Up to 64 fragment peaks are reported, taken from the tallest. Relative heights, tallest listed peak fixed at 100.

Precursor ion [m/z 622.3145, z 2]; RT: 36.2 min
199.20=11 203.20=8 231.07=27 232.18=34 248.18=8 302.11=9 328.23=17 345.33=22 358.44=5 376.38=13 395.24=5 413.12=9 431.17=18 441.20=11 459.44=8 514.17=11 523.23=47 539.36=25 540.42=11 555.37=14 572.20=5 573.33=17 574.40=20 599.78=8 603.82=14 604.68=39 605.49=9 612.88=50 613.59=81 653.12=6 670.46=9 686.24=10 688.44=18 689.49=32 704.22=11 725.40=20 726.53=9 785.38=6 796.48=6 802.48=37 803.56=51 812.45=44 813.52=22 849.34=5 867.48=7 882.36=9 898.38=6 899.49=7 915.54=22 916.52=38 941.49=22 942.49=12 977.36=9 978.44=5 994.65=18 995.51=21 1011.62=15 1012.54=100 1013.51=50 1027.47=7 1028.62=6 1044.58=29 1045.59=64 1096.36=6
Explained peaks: 232.18 is y2; 345.33 is y3; 459.44 is y4; 574.40 is y5; 689.49 is y6; 803.56 is y7; 916.52 is y8; 1045.59 is y9; 523.23 is y9^2; 199.20 is b2; 328.23 is b3; 555.37 is b5; 670.46 is b6; 1012.54 is b9; 898.38 is y8-18; 1027.47 is y9-18; 994.65 is b9-18; 995.51 is b9-17; 613.59 is parent-18^2; 1013.51 is b9 isotope
ID: VVELNDN(deam)NIGR
Probability: 40%
Runners-up: VVELN(deam)DNNIGR (40%); VVELNDNN(deam)IGR (15%)
Localization is not certain.
Protein: Alkyl hydroperoxide reductase C (ahpC, A0A6I0SCN1) | Residues: 134-144 | Measured neutral mass: 1242.614 Da

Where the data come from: The sample was prepared from Bacteroides thetaiotaomicron. Experimental condition: strain: 3731. Cleaved with trypsin. Fragmentation: CID; instrument: LTQ Orbitrap Classic. Low-resolution MS/MS; allow 0.5 m/z on fragment masses.